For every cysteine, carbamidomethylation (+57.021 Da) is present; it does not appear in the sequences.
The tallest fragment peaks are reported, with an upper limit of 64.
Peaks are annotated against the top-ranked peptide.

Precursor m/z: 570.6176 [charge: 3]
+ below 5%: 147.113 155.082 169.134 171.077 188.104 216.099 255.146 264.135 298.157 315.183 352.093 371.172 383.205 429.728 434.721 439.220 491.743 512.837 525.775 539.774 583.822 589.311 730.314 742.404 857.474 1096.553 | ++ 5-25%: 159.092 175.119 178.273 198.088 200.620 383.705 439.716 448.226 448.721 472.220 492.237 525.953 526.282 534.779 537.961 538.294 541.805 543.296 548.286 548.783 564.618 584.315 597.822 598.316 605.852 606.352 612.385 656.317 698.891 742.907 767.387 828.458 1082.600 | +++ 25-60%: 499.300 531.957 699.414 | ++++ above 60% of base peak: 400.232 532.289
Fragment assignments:
175.119 y1+ +R
400.232 y3+ +PQ
200.620 y3++
499.300 y4+ +V
612.385 y5+ +L
699.414 y6+ +S
828.458 y7+ +E
216.099 b2+ +QS
383.205 y3-NH3+
1082.600 y10-H3PO4+
541.805 y10-H3PO4++
605.852 y11-H3PO4++
698.891 y12-H3PO4++
742.404 y13-H3PO4++
198.088 b2-H2O+
656.317 b6-H3PO4+
188.104 a2+
537.961 precursor-H3PO4+++
564.618 precursor-H2O+++
315.183 WK internal
159.092 Imm-W
538.294 precursor-H3PO4+++ iso1
606.352 y11-H3PO4++ iso1
742.907 y13-H3PO4++ iso1
Candidates: {"QSWKGS[Phospho]KESLVPQR": "99%"}
Monoisotopic mass: 1708.8298 Da | Error: +0.7 ppm | Matched intensity: 48% | Bonds covered: 7 of 13 | Precursor neutral mass: 1708.831 Da | Order not fixed by the main ion series: Q1-S2, W3-K7, P12-Q13

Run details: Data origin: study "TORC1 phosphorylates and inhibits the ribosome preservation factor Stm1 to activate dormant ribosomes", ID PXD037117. The study's record names Saccharomyces cerevisiae and Homo sapiens. Recorded for this sample: extract: phosphopeptides (Fe(III)-IMAC enrichment). Measurements were performed with Orbitrap Fusion Lumos as the instrument.